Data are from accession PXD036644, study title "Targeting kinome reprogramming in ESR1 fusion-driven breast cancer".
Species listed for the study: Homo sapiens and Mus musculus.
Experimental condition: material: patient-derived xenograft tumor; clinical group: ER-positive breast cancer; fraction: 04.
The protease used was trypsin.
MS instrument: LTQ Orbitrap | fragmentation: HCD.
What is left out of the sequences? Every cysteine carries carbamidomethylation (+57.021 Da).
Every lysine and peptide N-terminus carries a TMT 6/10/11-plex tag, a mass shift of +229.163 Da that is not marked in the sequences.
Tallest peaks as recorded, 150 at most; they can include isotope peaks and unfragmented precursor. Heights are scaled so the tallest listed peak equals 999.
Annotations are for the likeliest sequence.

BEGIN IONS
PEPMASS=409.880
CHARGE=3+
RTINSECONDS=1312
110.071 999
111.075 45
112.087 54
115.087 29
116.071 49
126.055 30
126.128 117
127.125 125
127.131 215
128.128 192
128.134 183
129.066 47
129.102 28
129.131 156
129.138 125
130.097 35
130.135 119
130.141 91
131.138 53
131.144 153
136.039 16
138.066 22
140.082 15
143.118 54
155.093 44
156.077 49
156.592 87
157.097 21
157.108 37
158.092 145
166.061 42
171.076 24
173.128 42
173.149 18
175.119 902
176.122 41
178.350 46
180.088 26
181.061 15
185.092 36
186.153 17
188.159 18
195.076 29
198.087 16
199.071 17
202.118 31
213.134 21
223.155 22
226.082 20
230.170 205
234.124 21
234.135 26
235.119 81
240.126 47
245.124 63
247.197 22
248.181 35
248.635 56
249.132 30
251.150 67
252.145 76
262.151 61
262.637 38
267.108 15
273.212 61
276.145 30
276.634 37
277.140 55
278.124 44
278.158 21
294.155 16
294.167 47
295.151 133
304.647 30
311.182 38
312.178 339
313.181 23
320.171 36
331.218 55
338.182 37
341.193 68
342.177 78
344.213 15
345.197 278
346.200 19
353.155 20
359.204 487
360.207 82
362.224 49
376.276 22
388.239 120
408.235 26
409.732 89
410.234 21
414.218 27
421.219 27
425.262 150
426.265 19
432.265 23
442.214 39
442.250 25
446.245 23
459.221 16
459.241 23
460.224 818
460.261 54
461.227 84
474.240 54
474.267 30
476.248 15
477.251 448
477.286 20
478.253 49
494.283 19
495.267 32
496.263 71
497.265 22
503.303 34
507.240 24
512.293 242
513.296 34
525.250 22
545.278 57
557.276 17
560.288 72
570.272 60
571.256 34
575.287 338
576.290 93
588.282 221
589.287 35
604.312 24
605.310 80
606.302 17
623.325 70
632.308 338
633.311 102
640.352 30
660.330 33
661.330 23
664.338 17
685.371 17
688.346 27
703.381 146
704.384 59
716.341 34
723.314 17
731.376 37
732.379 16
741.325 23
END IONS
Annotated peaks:
imm. H	110.071
imm. H iso1	111.075
imm. R-NH3	112.087
reporter ion	126.128
reporter ion	127.125
reporter ion	127.131
reporter ion	128.128
reporter ion	128.134
reporter ion	129.131
reporter ion	129.138
reporter ion	130.135
reporter ion	130.141
reporter ion	131.138
reporter ion	131.144
y2^2	156.592
y1-H2O	157.108
y1-NH3	158.092
y1	175.119
y1 iso1	176.122
y3^2	213.134
internal LH-CO	223.155
intact tag	230.170
internal LH	251.150
y2-H2O	294.167
y2-NH3	295.151
y2	312.178
y2 iso1	313.181
internal SLH-H2O	320.171
internal SLH	338.182
b1	345.197
b1 iso1	346.200
y3-NH3	408.235
y3	425.262
y3 iso1	426.265
b2-H2O	442.214
b2	460.224
b2 iso1	461.227
y4-H2O	494.283
y4-NH3	495.267
y4	512.293
y4 iso1	513.296
a3	560.288
b3-H2O	570.272
b3-NH3	571.256
b3	588.282
b3 iso1	589.287
y5-NH3	623.325
y5	640.352
a4	688.346
b4	716.341
Peptide call: DDQQSLHR
How sure: firm
Alternatives: none
Chemical formula: C47[13C]4H83N16[15N]O18 | Share of listed intensity explained: 57% | Protein's organism: Mus musculus